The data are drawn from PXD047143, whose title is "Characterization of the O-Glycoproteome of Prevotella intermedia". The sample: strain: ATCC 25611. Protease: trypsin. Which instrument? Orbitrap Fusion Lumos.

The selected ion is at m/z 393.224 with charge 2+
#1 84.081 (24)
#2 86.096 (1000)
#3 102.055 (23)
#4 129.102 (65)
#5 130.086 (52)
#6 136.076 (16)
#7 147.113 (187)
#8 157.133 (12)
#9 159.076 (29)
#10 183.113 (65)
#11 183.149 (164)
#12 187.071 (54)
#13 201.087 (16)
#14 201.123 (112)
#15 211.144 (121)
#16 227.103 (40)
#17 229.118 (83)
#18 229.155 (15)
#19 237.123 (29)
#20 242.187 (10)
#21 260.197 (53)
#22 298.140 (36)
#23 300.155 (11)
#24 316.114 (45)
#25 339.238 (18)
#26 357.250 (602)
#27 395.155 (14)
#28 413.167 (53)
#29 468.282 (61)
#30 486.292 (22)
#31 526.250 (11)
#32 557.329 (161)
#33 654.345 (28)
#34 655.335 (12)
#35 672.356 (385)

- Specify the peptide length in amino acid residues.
  A total of 7 residues.

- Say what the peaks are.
  147.113 -> y1 | 260.197 -> y2 | 357.250 -> y3 | 486.292 -> y4 | 557.329 -> y5 | 672.356 -> y6 | 229.118 -> b2 | 300.155 -> b3 | 526.250 -> b5 | 129.102 -> y1-H2O | 130.086 -> y1-NH3 | 242.187 -> y2-H2O | 339.238 -> y3-H2O | 468.282 -> y4-H2O | 654.345 -> y6-H2O | 655.335 -> y6-NH3 | 201.123 -> a2 | 159.076 -> internal-DA-CO | 183.149 -> internal-PI-CO | 187.071 -> internal-DA | 201.087 -> internal-AE | 211.144 -> internal-PI | 227.103 -> internal-EP | 298.140 -> internal-AEP | 316.114 -> internal-DAE | 413.167 -> internal-DAEP | 84.081 -> imm K-NH3 | 86.096 -> imm L/I | 102.055 -> imm E

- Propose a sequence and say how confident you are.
  IDAEPIK
Confidence in the match: 99%

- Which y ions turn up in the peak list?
  y1, y2, y3, y4, y5 and y6.

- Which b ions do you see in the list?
  b2, b3 and b5.

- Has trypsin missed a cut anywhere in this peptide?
  None.